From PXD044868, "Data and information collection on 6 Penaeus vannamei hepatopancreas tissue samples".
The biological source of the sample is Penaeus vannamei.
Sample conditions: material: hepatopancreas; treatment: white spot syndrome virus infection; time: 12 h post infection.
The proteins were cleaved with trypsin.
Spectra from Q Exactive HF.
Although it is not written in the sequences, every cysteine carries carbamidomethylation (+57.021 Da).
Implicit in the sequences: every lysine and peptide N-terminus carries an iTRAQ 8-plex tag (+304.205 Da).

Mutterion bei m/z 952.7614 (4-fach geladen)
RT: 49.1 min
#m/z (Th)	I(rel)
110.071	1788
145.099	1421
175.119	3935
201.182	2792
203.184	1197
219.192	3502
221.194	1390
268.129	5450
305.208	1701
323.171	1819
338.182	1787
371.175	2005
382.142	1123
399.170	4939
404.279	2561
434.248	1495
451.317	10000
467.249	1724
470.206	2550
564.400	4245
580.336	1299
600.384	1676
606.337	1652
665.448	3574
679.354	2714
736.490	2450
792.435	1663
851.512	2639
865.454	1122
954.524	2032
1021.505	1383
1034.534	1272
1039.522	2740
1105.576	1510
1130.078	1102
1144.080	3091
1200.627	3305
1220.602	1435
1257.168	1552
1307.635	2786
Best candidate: VSDTSASSPLTAAQFHPDGLILGTGTQDATIK
Probability: 90%
Not ruled out: -
Precursor mass error: +0.3 ppm; Matched intensity: 43%; Bond coverage: 12 of 31; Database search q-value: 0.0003; Protein: Pre-mRNA-processing factor 19 (C7M84_015333, A0A3R7SM43); Position in protein: 340-371; Organism: Penaeus vannamei; Precursor neutral mass: 3807.016 Da; Residues whose order the peaks leave open: S2-D3, T4-A6, P9-L20, G23-Q27
Annotation:
| m/z | ion |
|---|---|
| 110.071 | immonium H |
| 404.279 | b1 |
| 451.317 | y1 |
| 564.400 | y2 |
| 606.337 | b3 |
| 665.448 | y3 |
| 736.490 | y4 |
| 851.512 | y5 |
| 865.454 | b6 |
| 1021.505 | b8-H2O |
| 1039.522 | b8 |
| 1144.080 | b20^2+ |
| 1200.627 | b21^2+ |
| 1257.168 | b22^2+ |